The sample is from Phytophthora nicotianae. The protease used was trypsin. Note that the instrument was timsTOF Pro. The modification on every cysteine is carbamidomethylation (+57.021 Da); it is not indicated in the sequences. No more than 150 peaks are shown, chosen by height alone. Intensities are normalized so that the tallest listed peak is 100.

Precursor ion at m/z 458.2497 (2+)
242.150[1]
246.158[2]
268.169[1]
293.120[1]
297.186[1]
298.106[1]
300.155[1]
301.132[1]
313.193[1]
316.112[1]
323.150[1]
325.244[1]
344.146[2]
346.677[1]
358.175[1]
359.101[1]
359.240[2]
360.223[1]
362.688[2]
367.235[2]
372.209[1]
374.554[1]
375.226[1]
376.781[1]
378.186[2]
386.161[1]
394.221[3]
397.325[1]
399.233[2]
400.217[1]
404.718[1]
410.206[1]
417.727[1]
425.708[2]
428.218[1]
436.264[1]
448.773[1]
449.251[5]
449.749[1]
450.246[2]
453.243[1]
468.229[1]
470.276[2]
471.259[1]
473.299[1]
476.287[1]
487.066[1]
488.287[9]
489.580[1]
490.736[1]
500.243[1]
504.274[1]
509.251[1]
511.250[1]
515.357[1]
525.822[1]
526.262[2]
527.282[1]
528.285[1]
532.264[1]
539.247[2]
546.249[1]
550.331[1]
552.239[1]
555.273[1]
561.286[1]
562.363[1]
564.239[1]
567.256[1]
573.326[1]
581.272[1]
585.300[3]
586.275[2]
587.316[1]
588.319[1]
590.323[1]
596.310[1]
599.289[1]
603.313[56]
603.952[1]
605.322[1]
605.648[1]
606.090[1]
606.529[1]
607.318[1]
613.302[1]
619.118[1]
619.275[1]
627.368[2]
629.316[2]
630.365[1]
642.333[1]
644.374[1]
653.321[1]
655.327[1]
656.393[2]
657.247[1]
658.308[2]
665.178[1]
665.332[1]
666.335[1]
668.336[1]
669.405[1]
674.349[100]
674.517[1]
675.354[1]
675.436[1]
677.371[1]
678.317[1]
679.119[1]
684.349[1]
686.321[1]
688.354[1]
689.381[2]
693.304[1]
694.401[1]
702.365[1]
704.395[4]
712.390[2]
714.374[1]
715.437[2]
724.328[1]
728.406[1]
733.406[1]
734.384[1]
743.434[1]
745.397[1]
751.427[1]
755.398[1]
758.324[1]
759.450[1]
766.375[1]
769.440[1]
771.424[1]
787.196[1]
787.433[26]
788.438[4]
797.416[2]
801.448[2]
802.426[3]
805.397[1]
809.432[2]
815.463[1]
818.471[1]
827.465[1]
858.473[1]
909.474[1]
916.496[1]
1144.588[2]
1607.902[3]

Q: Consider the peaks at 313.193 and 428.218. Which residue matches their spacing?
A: Difference 115.025, in line with aspartate (D) (residue mass 115.027).

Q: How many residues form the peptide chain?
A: Residues: 9.

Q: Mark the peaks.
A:
- b3, 242.150
- y2, 246.158
- internal-LAD, 300.155
- b4, 313.193
- y3, 359.240
- y7^2+, 394.221
- b5-18, 410.206
- b5, 428.218
- precursor-18^2+, 449.251
- precursor-18^2+ iso1, 449.749
- y4-18, 470.276
- y4-17, 471.259
- y4, 488.287
- b6-18, 539.247
- y5-18, 585.300
- y5, 603.313
- y6, 674.349
- y6 iso1, 675.354
- y7, 787.433
- y7 iso1, 788.438
- y8, 858.473

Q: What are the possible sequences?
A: GALADEIAR
Confidence: 0.99
Alternative assignments: nothing close

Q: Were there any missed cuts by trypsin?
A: None were missed.

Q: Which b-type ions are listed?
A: b3, b4 and b5.